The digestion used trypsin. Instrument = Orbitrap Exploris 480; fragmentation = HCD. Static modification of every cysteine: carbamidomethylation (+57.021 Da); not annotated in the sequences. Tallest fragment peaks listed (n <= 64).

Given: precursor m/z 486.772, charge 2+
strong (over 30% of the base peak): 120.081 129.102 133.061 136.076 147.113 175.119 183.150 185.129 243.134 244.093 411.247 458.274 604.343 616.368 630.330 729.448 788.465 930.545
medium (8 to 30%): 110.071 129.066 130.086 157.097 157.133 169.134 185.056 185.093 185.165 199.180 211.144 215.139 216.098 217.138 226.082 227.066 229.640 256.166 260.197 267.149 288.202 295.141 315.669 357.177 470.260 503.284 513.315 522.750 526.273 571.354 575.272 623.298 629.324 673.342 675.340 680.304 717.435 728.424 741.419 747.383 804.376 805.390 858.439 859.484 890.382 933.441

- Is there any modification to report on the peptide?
  No modifications to list.

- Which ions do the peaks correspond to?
  147.113 y1 | 260.197 y2 | 503.284 y4 | 616.368 y5 | 729.448 y6 | 244.093 b2 | 357.177 b3 | 470.260 b4 | 129.102 y1-H2O | 130.086 y1-NH3 | 226.082 b2-H2O | 227.066 b2-NH3 | 216.098 a2

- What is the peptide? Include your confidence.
  DQLINELK
Certainty: confident

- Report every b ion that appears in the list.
  b2, b3 and b4.

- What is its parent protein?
  Golgin subfamily A member 3 (Golga3, P55937), residues 859 to 866.

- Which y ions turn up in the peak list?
  y1, y2, y4, y5 and y6.